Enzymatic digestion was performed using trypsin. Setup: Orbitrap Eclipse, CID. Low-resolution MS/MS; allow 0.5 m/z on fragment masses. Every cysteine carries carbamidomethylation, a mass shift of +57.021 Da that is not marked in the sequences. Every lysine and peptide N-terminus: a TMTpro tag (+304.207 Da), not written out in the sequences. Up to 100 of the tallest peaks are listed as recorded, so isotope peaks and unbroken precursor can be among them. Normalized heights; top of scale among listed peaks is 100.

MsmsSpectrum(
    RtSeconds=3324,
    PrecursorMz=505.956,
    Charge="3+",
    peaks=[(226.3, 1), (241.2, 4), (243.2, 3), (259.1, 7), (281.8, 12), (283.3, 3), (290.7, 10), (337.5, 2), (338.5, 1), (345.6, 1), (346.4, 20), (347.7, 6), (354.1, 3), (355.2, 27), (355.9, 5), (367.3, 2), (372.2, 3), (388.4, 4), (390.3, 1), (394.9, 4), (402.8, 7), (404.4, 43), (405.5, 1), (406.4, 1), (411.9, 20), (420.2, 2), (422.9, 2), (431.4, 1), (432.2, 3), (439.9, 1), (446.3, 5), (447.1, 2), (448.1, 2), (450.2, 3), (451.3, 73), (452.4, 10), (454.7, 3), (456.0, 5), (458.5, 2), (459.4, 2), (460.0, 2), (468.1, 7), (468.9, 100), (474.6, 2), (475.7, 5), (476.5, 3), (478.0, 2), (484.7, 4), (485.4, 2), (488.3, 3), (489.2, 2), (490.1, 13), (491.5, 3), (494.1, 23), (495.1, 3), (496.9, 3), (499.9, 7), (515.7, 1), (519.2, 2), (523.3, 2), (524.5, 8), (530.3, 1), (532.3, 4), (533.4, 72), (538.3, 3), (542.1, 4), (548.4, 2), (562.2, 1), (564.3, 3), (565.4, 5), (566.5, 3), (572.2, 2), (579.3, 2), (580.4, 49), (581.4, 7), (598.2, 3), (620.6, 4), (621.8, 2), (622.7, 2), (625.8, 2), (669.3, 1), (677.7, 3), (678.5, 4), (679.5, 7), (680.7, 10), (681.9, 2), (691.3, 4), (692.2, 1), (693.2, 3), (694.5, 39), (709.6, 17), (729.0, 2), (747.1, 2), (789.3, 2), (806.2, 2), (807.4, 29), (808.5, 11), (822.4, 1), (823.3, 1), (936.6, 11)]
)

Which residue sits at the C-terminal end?
That is lysine (K).

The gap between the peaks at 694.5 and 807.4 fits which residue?
They sit 112.9 apart, and that matches leucine or isoleucine (L/I) (residue mass 113.1).

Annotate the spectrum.
y1 at 451.3, y2 at 580.4, y2 2+ at 290.7, y3 at 709.6, y3 2+ at 355.2, y4 2+ at 411.9, b2 at 565.4, b3 at 694.5, b4 at 807.4, b4 2+ at 404.4, b5 at 936.6, b5 2+ at 468.9, b6 2+ at 533.4, b6-H2O 2+ at 524.5, y1 isotope at 452.4, y2 isotope at 581.4, b4 isotope at 808.5

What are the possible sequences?
YPEIEEK
Estimated probability: 0.90
Competing matches: none in contention

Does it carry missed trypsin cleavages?
It has none.

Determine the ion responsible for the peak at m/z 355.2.
m/z 355.2 is labelled y3 2+, which refers to the last 3 residues (EEK), charge 2+.